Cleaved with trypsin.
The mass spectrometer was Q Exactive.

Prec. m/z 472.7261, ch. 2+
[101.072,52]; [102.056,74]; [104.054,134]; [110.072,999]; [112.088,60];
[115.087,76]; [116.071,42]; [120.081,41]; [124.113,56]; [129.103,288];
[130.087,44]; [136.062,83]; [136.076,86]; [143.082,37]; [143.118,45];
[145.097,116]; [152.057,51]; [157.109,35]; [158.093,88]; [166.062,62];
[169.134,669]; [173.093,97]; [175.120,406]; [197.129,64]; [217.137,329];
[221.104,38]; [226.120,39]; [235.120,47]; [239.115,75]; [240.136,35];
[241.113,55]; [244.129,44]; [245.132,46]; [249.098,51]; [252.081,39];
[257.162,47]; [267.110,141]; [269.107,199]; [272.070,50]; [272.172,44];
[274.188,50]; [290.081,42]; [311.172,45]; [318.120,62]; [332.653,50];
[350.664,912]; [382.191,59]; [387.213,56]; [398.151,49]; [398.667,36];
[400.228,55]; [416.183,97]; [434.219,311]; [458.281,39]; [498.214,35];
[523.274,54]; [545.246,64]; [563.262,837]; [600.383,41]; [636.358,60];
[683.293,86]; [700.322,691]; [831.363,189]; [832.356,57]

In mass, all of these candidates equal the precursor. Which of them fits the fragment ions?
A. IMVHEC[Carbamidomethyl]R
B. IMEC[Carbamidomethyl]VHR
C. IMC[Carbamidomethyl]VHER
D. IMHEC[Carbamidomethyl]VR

IMHEC[Carbamidomethyl]VR, option D.

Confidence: 99%
Ions assigned: 175.12: y1 +R, 274.19: y2 +V, 434.22: y3 +C[Carbamidomethyl], 563.26: y4 +E, 700.32: y5 +H, 350.66: y5++, 831.36: y6 +M, 416.18: y6++, 245.13: b2 +IM, 382.19: b3 +H, 157.11: y1-H2O, 158.09: y1-NH3, 257.16: y2-NH3, 545.25: y4-H2O, 683.29: y5-NH3, 217.14: a2, 239.12: int. HE-CO, 241.11: int. MH-CO, 249.10: int. HE-H2O, 267.11: int. HE, 269.11: int. MH, 272.07: int. EC[Carbamidomethyl]-H2O, 290.08: int. EC[Carbamidomethyl], 398.15: int. MHE, 102.06: immonium E, 104.05: immonium M, 110.07: immonium H, 112.09: immonium R-NH3